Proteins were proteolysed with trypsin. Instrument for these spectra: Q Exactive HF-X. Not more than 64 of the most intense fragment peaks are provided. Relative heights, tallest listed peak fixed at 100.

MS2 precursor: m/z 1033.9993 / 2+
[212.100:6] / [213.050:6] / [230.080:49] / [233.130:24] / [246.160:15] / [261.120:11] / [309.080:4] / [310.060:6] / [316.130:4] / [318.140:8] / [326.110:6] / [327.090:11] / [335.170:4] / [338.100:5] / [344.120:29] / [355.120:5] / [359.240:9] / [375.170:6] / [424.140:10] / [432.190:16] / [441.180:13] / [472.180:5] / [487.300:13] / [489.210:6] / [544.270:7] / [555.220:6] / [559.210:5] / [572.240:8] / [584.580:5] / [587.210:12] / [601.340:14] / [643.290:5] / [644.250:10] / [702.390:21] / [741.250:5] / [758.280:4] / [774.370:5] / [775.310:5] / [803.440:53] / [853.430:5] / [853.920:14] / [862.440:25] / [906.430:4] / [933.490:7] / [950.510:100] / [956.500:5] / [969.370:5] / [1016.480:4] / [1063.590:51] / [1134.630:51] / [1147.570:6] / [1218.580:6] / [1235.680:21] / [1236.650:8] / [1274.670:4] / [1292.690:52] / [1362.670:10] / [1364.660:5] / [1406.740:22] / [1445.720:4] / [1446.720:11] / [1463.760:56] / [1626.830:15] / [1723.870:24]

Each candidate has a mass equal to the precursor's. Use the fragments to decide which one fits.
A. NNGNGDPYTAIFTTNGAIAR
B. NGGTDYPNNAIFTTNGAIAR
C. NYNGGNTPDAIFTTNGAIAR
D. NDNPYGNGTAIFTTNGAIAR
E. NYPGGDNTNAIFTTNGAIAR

Option D: NDNPYGNGTAIFTTNGAIAR.

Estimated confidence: 0.99
Peak assignments: 213.050 b2-NH3; 230.080 b2; 246.160 y2; 316.130 a3; 326.110 b3-H2O; 327.090 b3-NH3; 344.120 b3; 359.240 y3; 375.170 internal NPY; 424.140 b4-NH3; 432.190 internal NPYG; 441.180 b4; 487.300 y5; 489.210 internal PYGNG; 587.210 b5-NH3; 601.340 y6; 702.390 y7; 758.280 b7-NH3; 775.310 b7; 803.440 y8; 853.430 y17-H2O^2+; 853.920 y17-NH3^2+; 862.440 y17^2+; 933.490 y9-NH3; 950.510 y9; 1063.590 y10; 1134.630 y11; 1235.680 y12; 1274.670 y13-H2O; 1292.690 y13; 1406.740 y14; 1446.720 y15-NH3; 1463.760 y15; 1626.830 y16; 1723.870 y17